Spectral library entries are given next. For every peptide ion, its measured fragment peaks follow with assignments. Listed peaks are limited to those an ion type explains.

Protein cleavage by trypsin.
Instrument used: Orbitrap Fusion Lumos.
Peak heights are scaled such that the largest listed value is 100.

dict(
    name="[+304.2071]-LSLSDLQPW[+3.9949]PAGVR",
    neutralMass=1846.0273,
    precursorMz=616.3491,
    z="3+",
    mass=np.array([933.555, 914.480, 897.457, 820.472, 786.424, 705.446, 689.370, 672.345, 618.412, 505.330, 499.297, 487.322, 482.272, 418.299, 305.214, 288.134, 229.118, 201.123]),
    relInt=np.array([10.7, 7.9, 6.6, 78.6, 100.0, 7.1, 6.9, 13.5, 12.9, 25.0, 44.8, 9.5, 8.3, 18.4, 20.1, 13.0, 20.1, 28.4]),
    label=["b6", "y8", "y8-NH3", "b5", "y7", "b4", "y6", "y6-NH3", "b3", "b2", "y5", "b2-H2O", "y5-NH3", "b1", "cleaved tag", "PW[+3.9949] internal", "DL internal", "SL internal"]
)
Confidence in the match: 90%

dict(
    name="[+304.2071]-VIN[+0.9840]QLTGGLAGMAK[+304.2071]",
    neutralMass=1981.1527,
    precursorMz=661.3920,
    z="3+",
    mass=np.array([1088.625, 1032.609, 1031.605, 974.582, 956.576, 873.535, 845.542, 781.456, 760.451, 710.418, 653.397, 632.393, 522.357, 517.366, 451.320, 404.282, 376.287, 357.176, 329.181, 305.214, 244.092, 228.134, 216.097]),
    relInt=np.array([44.9, 5.7, 5.0, 9.5, 6.5, 36.3, 5.3, 37.5, 100.0, 79.6, 20.4, 35.2, 73.3, 28.3, 65.9, 42.5, 7.0, 3.9, 4.7, 10.5, 6.2, 6.7, 12.5]),
    label=["b8", "b7 isotope", "b7", "b6", "b6-H2O", "b5", "a5", "y5", "b4", "y4", "y3", "b3", "y2", "b2", "y1", "b1", "a1", "IN[+0.9840]Q internal", "LTGG internal", "cleaved tag", "N[+0.9840]Q internal", "GGL internal", "TGG internal"]
)
Confidence in the match: 99%

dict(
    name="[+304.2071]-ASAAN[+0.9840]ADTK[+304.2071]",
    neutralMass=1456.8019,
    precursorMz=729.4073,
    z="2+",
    mass=np.array([906.449, 854.458, 853.461, 791.418, 738.435, 720.381, 605.359, 552.369, 534.323, 463.283, 376.251, 305.216]),
    relInt=np.array([23.8, 30.7, 28.7, 21.7, 100.0, 94.6, 35.0, 56.2, 38.4, 37.8, 36.8, 23.6]),
    label=["b7", "y5 isotope", "y5", "b6", "y4", "b5", "b4", "y2", "b3", "b2", "b1", "cleaved tag"]
)
Confidence in the match: 99%

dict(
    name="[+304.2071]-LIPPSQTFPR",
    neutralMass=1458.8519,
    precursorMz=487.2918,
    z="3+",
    mass=np.array([929.482, 911.469, 832.430, 814.417, 735.376, 717.362, 648.344, 631.317, 630.333, 531.382, 520.287, 503.388, 465.245, 418.299, 416.719, 390.303, 305.214, 272.171, 255.145, 175.119, 120.081]),
    relInt=np.array([3.8, 4.7, 41.3, 11.5, 24.6, 5.3, 14.1, 5.4, 3.6, 79.2, 13.2, 8.1, 20.3, 100.0, 13.7, 20.7, 12.9, 4.4, 10.8, 7.3, 6.9]),
    label=["y8", "y8-H2O", "y7", "y7-H2O", "y6", "y6-H2O", "y5", "y5-NH3", "y5-H2O", "b2", "y4", "a2", "y8(2+)", "b1", "y7(2+)", "a1", "cleaved tag", "y2", "y2-NH3", "y1", "imm. F"]
)
Confidence in the match: 99%

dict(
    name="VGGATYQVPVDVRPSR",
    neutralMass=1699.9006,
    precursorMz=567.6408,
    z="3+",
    mass=np.array([925.520, 908.492, 801.422, 772.911, 712.373, 708.882, 658.359, 614.372, 597.343, 576.827, 512.798, 463.264, 393.176, 359.203, 307.690, 292.129, 214.118, 175.119, 157.097, 136.075]),
    relInt=np.array([51.0, 39.7, 51.4, 13.0, 11.0, 33.2, 53.8, 52.2, 11.1, 50.8, 58.5, 100.0, 17.0, 18.0, 96.0, 28.6, 28.8, 34.7, 12.7, 11.3]),
    label=["y8", "y8-NH3", "y15(2+)", "y14(2+)", "y6-NH3", "y12(2+)", "y11(2+)", "y5", "y5-NH3", "y10(2+)", "y9(2+)", "y8(2+)", "TYQ internal", "y3", "y5(2+)", "YQ internal", "b3", "y1", "b2", "imm. Y"]
)
Confidence in the match: 99%

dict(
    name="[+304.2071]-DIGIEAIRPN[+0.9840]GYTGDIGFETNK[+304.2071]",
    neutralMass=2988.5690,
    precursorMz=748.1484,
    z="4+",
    mass=np.array([1025.032, 1024.537, 996.024, 939.478, 802.933, 795.451, 777.441, 721.404, 692.890, 666.407, 590.344, 586.849, 565.362, 548.334, 451.319, 420.240, 305.213, 120.080]),
    relInt=np.array([58.9, 38.9, 14.6, 100.0, 7.3, 10.7, 17.3, 10.0, 26.0, 35.6, 8.7, 18.6, 48.2, 12.1, 45.3, 22.2, 18.8, 37.7]),
    label=["b17(2+) isotope", "b17(2+)", "b16(2+)", "b15(2+)", "b12(2+)", "y4", "y4-H2O", "b11(2+)", "b10(2+)", "y3", "b3", "b8(2+)", "y2", "y2-NH3", "y1", "b1", "cleaved tag", "imm. F"]
)
Confidence in the match: 95%